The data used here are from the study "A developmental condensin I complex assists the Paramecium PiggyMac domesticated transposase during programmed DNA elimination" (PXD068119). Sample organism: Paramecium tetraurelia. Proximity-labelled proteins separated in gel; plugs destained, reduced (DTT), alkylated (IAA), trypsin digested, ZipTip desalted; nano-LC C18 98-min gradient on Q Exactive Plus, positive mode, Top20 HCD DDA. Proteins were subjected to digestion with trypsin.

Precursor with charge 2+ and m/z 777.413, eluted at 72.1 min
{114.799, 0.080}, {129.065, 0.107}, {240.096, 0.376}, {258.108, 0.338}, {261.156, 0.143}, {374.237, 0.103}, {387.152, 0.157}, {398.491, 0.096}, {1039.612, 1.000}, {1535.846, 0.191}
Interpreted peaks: 261.156 y2 +NK, 374.237 y3 +L, 1039.612 y9, 258.108 b2 +(+42.01)-SQ, 387.152 b3 +E, 240.096 b2-H2O
Potential peptides: {"(+42.01)-SQEQPVDLQILNK": "90%"}
Modified residues: acetylation on the N-terminus | Formula: C67H112N18O24 | Calculated monoisotopic mass: 1552.8097 Da | Intensity explained: 82% | Backbone bonds with an ion: 5 of 12 | Protein match: Thioredoxin-like fold domain-containing protein (GSPATT00029025001, A0BHH3) | Protein positions: 2-14 | Order not shown by the fragments: S1-Q2, P5-I10, N12-K13